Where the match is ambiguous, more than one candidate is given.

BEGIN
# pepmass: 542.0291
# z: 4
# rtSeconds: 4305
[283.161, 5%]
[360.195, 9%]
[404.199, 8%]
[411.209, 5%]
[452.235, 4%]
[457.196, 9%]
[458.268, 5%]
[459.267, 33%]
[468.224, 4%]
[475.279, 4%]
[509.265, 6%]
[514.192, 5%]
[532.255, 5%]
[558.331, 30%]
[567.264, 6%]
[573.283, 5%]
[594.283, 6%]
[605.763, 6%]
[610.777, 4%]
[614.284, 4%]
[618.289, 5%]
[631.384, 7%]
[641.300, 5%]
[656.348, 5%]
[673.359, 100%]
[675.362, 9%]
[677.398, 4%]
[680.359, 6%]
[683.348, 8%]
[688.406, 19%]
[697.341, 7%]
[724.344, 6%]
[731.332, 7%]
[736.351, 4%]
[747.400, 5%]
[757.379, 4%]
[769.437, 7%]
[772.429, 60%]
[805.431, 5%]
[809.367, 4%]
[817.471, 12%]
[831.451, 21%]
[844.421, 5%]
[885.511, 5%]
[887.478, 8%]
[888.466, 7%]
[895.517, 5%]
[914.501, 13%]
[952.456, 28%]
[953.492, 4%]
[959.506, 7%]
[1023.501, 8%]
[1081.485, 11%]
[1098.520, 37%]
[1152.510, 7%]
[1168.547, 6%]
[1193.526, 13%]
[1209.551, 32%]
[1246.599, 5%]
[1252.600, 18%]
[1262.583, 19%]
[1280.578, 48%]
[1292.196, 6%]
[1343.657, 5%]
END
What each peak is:
360.195: y3 +ANR
459.267: y4 +V
558.331: y5 +V
673.359: y6 +D
772.429: y7 +V
885.511: y8 +I
475.279: b4
952.456: b9
1081.485: b10 +E
1209.551: b11 +Q
1280.578: b12 +A
697.341: b13(2+) +I
656.348: y6-NH3
468.224: b9-NH3(2+)
532.255: b10-H2O(2+)
1262.583: b12-H2O
1252.600: a12
Proposed sequence: KAM(ox)KGFGTDEQAIVDVVANR
Estimated confidence: 99%
Elemental formula: C92H153N27O31S | Monoisotopic mass: 2164.0947 Da | Mass error: -3.4 ppm | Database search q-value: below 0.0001 | Organism: Homo sapiens | Observed mass: 2164.087 Da

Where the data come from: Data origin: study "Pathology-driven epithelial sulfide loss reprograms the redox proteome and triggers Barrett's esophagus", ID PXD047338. Organism of origin: Homo sapiens. Recorded for this sample: material: esophageal biopsy. The digestion used trypsin. The mass spectrometer used for acquisition was timsTOF Pro 2.